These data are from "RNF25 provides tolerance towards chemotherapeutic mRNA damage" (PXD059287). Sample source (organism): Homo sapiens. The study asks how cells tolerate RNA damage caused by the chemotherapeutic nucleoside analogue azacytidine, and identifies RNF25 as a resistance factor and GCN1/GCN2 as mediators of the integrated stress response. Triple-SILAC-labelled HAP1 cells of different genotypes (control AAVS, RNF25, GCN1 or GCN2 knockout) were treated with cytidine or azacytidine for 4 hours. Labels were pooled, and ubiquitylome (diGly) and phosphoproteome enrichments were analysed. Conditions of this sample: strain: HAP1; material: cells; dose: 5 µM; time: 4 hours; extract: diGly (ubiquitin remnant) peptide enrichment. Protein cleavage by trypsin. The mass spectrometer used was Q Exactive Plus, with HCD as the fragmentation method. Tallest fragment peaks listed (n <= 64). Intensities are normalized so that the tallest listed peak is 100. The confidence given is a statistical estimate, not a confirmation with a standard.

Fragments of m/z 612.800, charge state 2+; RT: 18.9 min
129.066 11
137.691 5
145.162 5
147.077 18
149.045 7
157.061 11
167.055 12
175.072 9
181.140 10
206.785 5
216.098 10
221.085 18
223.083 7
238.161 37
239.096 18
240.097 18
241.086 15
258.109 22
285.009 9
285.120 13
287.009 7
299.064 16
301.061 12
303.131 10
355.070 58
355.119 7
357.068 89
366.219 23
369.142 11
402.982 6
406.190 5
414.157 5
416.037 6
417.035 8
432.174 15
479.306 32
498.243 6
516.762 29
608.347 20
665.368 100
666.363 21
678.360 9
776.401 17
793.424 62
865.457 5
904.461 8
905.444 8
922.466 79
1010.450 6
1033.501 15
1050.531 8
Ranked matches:
  SSQEQGELQGR(+6), 99%
Mods: a heavy SILAC label on R11; Matched intensity: 60%; Bond coverage: 9 of 10; Protein's organism: Homo sapiens; Precursor neutral mass: 1223.585 Da; Stretches of unproven order: none
Fragment matches: a2+ = 147.077; b2-H2O+ = 157.061; b2+ = 175.072; y1+ = 181.140; int SQ = 216.098; y2+ = 238.161; int QE-H2O = 240.097; int QE = 258.109; b3-H2O+ = 285.120; b3+ = 303.131; y3+ = 366.219; b4-H2O+ = 414.157; b4+ = 432.174; y4+ = 479.306; y9-H2O++ = 516.762; y5+ = 608.347; y6+ = 665.368; y7-NH3+ = 776.401; y7+ = 793.424; y8-H2O+ = 904.461; y8-NH3+ = 905.444; y8+ = 922.466; y9-NH3+ = 1033.501; y9+ = 1050.531